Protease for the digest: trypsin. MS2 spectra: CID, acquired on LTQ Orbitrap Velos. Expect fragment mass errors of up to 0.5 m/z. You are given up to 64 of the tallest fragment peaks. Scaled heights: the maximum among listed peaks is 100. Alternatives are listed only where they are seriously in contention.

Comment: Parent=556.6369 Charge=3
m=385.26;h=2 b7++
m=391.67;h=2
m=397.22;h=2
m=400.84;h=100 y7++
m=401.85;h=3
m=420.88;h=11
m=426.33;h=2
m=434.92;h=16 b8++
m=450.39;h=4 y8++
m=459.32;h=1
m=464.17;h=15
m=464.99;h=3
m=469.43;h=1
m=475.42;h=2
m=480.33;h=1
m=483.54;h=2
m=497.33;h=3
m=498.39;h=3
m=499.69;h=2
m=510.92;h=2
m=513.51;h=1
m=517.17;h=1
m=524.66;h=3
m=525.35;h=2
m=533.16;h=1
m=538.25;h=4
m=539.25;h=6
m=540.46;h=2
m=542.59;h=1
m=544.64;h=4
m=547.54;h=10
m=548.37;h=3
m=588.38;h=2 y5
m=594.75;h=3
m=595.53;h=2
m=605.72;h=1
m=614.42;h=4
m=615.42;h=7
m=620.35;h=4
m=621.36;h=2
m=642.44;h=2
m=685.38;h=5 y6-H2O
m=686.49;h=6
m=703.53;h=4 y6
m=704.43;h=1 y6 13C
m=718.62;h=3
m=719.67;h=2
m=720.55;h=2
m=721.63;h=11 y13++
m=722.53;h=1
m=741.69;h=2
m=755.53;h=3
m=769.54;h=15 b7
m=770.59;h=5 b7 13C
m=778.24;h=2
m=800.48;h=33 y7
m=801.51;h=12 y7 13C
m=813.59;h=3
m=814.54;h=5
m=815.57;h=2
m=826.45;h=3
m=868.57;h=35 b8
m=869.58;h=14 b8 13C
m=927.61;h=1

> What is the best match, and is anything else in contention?
LLGKEDIVPDEANVR
Confidence: confident, 99%
Other contenders: n/a

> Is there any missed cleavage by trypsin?
The number of missed sites is 1: after K4.

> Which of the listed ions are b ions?
b7 and b8.

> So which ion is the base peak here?
Assignment for m/z 400.84: y7++, i.e. the last 7 residues (PDEANVR), charge 2+.

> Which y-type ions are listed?
y5, y6, y7, y8 and y13.